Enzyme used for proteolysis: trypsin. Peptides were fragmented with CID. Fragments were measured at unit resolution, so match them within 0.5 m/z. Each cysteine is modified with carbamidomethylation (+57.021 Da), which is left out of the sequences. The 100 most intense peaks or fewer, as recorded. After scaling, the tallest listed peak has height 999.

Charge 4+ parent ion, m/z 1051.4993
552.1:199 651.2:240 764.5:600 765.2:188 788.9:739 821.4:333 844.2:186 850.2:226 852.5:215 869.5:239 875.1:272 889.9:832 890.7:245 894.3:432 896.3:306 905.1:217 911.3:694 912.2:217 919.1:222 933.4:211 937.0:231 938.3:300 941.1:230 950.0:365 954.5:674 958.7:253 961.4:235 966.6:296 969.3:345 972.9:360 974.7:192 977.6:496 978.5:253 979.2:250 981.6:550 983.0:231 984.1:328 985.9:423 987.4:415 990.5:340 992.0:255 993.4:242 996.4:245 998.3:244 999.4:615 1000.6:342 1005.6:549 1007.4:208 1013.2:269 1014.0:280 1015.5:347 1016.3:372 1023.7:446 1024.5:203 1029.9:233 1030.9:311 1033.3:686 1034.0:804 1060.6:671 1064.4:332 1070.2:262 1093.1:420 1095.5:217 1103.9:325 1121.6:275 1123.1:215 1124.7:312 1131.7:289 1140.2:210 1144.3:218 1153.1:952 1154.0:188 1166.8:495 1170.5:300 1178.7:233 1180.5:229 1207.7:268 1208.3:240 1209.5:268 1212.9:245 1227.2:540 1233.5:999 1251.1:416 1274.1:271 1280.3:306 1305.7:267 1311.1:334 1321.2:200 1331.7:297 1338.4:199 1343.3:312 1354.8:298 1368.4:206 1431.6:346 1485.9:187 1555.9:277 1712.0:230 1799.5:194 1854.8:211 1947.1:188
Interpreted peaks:
* 552.1 = y4
* 651.2 = y5
* 911.3 = y7
* 1431.6 = y11
* 981.6 = y17^2+
* 1103.9 = y19^2+
* 1153.1 = y20^2+
* 950.0 = b17^2+
* 999.4 = b18^2+
* 1121.6 = b20^2+
* 1207.7 = b22^2+
* 1251.1 = b23^2+
* 1321.2 = b25-H2O^2+
* 764.5 = y6 or b14^2+
* 912.2 = y7 isotope
Proposed peptides:
1) MLGQTPTKEELDAIIEEVDEDGSGTIDFEEFLVM[+15.9949]MVR (prob. 45%)
2) MLGQTPTKEELDAIIEEVDEDGSGTIDFEEFLVMM[+15.9949]VR (prob. 45%)
Same sequence; the site is what is uncertain.
Precursor neutral mass: 4201.968 Da